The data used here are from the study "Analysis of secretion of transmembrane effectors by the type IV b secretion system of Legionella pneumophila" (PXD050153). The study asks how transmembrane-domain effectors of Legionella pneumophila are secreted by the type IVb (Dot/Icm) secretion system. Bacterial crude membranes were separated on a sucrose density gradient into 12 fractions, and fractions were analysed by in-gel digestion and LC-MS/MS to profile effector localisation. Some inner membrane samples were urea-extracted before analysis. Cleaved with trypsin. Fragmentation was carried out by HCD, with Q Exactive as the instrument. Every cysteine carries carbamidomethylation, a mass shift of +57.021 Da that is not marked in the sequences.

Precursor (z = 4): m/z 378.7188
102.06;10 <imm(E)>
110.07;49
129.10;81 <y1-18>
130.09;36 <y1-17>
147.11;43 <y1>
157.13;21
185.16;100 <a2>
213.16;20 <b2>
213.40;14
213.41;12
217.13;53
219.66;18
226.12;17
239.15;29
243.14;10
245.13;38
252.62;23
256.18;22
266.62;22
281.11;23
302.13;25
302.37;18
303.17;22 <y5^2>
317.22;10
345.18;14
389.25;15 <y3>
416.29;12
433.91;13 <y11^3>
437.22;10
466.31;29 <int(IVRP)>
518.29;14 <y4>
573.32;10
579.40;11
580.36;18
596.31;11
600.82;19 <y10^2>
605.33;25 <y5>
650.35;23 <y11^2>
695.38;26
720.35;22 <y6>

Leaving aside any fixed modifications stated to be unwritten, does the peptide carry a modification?
Nope.

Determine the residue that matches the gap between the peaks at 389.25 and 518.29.
A difference of 129.04 is observed; it matches glutamate (E), residue mass 129.04.

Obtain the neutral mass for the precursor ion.
1510.846 Da. Working: subtract the proton mass 1.00728 from the m/z, then multiply by 4.

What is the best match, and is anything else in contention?
VIVRPLNDSENKK (prob. 99%)

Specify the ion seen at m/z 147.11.
The signal at m/z 147.11 is annotated y1: the last residue (K), charge 1+.